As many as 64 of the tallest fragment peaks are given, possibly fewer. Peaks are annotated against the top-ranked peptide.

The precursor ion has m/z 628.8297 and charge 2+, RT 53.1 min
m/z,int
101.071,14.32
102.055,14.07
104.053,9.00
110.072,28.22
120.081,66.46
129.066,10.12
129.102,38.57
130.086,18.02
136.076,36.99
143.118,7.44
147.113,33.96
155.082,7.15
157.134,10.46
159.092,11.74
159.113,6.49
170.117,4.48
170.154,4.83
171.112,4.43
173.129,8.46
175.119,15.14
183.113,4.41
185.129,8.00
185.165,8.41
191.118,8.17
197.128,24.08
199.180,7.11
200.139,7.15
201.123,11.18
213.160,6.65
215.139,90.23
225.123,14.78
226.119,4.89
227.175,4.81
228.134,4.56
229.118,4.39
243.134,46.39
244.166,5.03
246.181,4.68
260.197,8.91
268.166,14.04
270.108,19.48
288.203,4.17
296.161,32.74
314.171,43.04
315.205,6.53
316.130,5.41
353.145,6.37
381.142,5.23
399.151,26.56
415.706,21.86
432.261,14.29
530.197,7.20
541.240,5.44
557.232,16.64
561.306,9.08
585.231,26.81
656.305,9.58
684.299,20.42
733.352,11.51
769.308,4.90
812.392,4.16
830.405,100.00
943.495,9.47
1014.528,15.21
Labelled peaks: 147.113 = y_1, 246.181 = y_2, 432.261 = y_3, 561.306 = y_4, 733.352 = y_6, 830.405 = y_7, 415.706 = y_7++, 943.495 = y_8, 1014.528 = y_9, 243.134 = b_2, 314.171 = b_3, 129.102 = y_1-H2O, 130.086 = y_1-NH3, 812.392 = y_7-H2O, 225.123 = b_2-H2O, 296.161 = b_3-H2O, 102.055 = a_1, 215.139 = a_2, 155.082 = int(PG), 157.134 = int(IA-CO), 185.129 = int(IA), 268.166 = int(LPG), 270.108 = int(PGD), 316.130 = int(EW), 399.151 = int(PGDE), 585.231 = int(PGDEW), 684.299 = int(PGDEWV), 159.092 = W immonium
Rank 1: EIALPGDEWVK (high)
Chemical formula: C58H89N13O18
Monoisotopic mass: 1255.6449 Da
Precursor error: -0.0 ppm
Explained intensity: 63%
Cleavages seen: 8 of 10
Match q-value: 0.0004
Protein: Large ribosomal subunit protein uL13m (mRpL13, Q9VJ38)
Protein positions: 63-73
Precursor neutral mass: 1255.645 Da
Order not shown by the fragments: E1-I2, G6-D7

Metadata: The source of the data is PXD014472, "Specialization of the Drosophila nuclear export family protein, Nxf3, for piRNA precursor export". The sample is from Drosophila melanogaster. Sample details: strain: w1118; material: ovary; genotype: wild type (control); time: 3-5 days old; treatment: Nxf3 immunoprecipitation; extract: anti-Nxf3 immunoprecipitate, on-bead trypsin digest. Proteolysis: trypsin. Instrument: Q Exactive HF, HCD.